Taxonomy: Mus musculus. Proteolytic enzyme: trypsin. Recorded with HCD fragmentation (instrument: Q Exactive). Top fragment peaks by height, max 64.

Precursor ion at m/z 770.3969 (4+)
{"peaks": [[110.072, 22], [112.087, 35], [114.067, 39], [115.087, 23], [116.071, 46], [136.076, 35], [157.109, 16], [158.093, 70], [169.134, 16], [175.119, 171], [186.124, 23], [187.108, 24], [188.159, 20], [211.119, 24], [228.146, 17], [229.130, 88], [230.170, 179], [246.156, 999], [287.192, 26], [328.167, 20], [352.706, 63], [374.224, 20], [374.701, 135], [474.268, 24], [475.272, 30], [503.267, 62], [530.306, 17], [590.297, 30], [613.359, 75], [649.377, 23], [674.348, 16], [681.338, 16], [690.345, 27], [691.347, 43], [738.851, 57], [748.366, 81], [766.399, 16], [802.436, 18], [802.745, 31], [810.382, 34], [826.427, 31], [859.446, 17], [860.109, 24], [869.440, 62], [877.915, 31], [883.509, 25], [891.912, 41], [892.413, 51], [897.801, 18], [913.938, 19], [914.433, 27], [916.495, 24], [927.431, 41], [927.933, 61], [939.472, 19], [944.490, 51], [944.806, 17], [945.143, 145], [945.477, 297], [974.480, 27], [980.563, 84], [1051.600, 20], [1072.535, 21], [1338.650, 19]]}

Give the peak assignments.
175.12 y1
246.16 y2
474.27 y4
674.35 y6
613.36 y9++
859.45 y13++
287.19 b1
374.22 b2
503.27 b3
590.30 b4
691.35 b5
748.37 b6
944.49 b8
681.34 b11++
738.85 b12++
810.38 b13++
891.91 b14++
927.43 b15++
945.14 b22+++
157.11 y1-H2O
158.09 y1-NH3
228.15 y2-H2O
229.13 y2-NH3
475.27 a3
916.50 a8
883.51 PK[TMT6plex]AELD internal
112.09 Imm-R-NH3
136.08 Imm-Y
230.17 intact tag
892.41 b14++ 13C
927.93 b15++ 13C
945.48 b22+++ 13C

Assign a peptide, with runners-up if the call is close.
[TMT6plex]-GSESTGPVTC[Carbamidomethyl]RDE[Methyl]YAPPK[TMT6plex]AELDAR, high, 90%

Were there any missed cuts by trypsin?
The sequence shows 2: after R11 and K18.